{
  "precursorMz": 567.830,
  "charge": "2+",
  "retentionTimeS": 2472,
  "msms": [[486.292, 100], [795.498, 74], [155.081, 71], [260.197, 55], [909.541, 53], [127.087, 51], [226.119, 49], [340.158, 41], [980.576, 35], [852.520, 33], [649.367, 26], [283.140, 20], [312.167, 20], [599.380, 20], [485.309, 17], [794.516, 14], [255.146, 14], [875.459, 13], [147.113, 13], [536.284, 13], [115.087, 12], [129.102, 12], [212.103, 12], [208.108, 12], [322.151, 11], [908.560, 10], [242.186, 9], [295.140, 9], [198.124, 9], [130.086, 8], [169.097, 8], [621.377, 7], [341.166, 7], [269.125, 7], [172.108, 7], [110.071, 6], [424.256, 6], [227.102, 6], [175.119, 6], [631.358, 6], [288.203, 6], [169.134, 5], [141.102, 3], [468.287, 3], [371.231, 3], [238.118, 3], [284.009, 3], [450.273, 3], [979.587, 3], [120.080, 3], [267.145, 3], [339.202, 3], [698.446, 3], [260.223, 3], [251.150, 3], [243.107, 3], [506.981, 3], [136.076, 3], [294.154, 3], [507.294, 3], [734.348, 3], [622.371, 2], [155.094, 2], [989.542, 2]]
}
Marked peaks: 147.113 is y1 +K | 260.197 is y2 +L | 486.292 is y4 +PQ(deam) | 599.380 is y5 +L | 698.446 is y6 +V | 795.498 is y7 +P | 852.520 is y8 +G | 909.541 is y9 +G | 980.576 is y10 +A | 155.081 is b2 +GP | 226.119 is b3 +A | 283.140 is b4 +G | 340.158 is b5 +G | 536.284 is b7 +PV | 649.367 is b8 +L | 875.459 is b10 +PQ(deam) | 129.102 is y1-H2O | 130.086 is y1-NH3 | 242.186 is y2-H2O | 371.231 is y3-H2O | 208.108 is b3-H2O | 322.151 is b5-H2O | 631.358 is b8-H2O | 127.087 is a2 | 198.124 is a3 | 255.146 is a4 | 312.167 is a5 | 141.102 is PA-CO internal | 169.097 is PA internal | 212.103 is GGP internal | 227.102 is PQ(deam) internal
Top candidate: GPAGGPVLPQ(deam)LK (99%)
PTMs: deamidation on Q10
Chemical formula: C52H87N13O15
Calculated mass: 1133.6445 Da
Matched intensity: 82%
Protein: Ras and Rab interactor 1 (RIN1, Q13671)
Protein positions: 196-207
Species: Homo sapiens
Neutral mass: 1133.645 Da
Order not shown by the fragments: G1-P2, P9-Q10

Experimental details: The material is from Homo sapiens. The protease here was trypsin. MS2 fragmentation method: HCD.